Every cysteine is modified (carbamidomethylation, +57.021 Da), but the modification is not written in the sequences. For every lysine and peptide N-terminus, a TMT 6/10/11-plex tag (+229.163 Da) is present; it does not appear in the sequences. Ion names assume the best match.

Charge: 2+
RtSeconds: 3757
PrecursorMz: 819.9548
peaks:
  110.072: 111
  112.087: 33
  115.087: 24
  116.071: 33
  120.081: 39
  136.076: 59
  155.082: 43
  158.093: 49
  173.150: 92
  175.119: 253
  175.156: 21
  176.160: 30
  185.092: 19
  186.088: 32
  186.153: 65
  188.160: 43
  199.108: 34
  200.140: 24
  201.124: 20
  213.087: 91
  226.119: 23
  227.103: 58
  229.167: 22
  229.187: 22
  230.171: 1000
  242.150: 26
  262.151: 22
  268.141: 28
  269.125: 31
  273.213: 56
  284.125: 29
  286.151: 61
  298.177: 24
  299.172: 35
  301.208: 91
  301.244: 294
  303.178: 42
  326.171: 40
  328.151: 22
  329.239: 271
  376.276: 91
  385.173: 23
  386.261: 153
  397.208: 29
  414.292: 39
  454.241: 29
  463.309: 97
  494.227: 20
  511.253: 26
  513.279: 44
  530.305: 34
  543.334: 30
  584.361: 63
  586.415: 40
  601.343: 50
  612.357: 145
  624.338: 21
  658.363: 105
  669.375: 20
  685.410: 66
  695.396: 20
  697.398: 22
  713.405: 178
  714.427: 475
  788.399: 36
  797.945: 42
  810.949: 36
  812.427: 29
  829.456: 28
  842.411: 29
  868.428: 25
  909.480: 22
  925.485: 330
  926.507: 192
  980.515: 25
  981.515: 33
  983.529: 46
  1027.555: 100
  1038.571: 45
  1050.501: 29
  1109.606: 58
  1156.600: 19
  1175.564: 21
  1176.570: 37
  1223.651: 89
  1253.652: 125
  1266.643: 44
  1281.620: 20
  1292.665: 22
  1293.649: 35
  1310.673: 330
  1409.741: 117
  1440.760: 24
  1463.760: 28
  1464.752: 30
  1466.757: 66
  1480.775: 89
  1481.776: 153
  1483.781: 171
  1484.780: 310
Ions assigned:
y1 +R: 175.119
y2 +Q: 303.178
y4 +NL: 530.305
y5 +A: 601.343
y6 +I: 714.427
y7 +D: 829.456
y8 +P: 926.507
y9 +T: 1027.555
y10 +E: 1156.600
y11 +P: 1253.652
y12 +G: 1310.673
b1 +V: 329.239
b2 +G: 386.261
b4 +PE: 612.357
b5 +T: 713.405
b7 +PD: 925.485
b8 +I: 1038.571
b9 +A: 1109.606
b10 +N: 1223.651
y1-NH3: 158.093
y2-NH3: 286.151
y4-NH3: 513.279
y6-NH3: 697.398
y7-NH3: 812.427
y8-NH3: 909.480
y12-H2O: 1292.665
y12-NH3: 1293.649
b5-H2O: 695.396
a1: 301.244
a4: 584.361
a5: 685.410
prec-H2O^2: 810.949
int GP: 155.082
int PD-CO: 185.092
int AN: 186.088
int TP: 199.108
int PD: 213.087
int PE: 227.103
int LQ: 242.150
int GPE: 284.125
int IAN: 299.172
int PDI: 326.171
int PET: 328.151
int GPET: 385.173
int PDIA: 397.208
int PDIAN: 511.253
int PDIANL: 624.338
imm. R-NH3: 112.087
intact tag: 230.171
Sequence: VGPETPDIANLQR (confidence 99%)
Theoretical neutral mass: 1637.8940 Da | Mass error: +0.7 ppm | Matched intensity: 66% | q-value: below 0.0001 | Source protein: RNA-binding protein pno1 (l(1)G0004, Q9VR89) | Location: 108-120 | Species: Drosophila melanogaster | Precursor neutral mass: 1637.895 Da | Residues whose order the peaks leave open: none

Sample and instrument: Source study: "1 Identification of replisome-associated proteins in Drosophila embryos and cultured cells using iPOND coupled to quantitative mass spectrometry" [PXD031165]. This sample is of Drosophila melanogaster origin. Conditions of this sample: extract: iPOND streptavidin pull-down of EdU-labelled nascent chromatin; multiplexed conditions: EdU pulse and thymidine chase replicates. Proteins were digested with trypsin. Fragmentation: HCD.